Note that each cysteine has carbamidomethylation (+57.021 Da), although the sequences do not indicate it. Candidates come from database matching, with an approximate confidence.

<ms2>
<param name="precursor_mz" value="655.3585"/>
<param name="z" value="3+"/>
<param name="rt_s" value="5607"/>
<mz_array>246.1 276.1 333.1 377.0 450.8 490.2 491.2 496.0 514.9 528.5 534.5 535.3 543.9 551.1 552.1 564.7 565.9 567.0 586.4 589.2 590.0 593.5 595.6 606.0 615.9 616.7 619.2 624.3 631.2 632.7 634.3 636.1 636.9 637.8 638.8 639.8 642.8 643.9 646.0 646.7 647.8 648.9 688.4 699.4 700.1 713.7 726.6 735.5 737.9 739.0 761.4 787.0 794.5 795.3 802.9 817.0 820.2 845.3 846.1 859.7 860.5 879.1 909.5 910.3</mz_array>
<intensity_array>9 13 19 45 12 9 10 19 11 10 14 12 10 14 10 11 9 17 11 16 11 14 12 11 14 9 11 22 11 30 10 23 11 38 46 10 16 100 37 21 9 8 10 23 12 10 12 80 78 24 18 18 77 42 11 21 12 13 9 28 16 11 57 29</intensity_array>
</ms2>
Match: VLM[Oxidation]ENLAIEAFQVLMVK [probable]
Modified residues: oxidation on M3 | Explained intensity: 28% | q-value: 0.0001 | Order not shown by the fragments: V1-M3, E4-I8, E9-A10, Q12-V13
Matched peaks: 246.1 [y2], 377.0 [y3], 490.2 [y4], 802.9 [y14^2], 450.8 [b8^2], 551.1 [b10^2], 624.3 [b11^2], 737.9 [b13^2], 794.5 [b14^2], 909.5 [b16^2], 589.2 [y5 or y10^2], 688.4 [b12^2 or a6], 699.4 [b6-NH3 or y6-H2O]

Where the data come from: The digest was prepared with trypsin. Precursors were fragmented using CID. The fragment scans are low resolution (about ±0.5 m/z).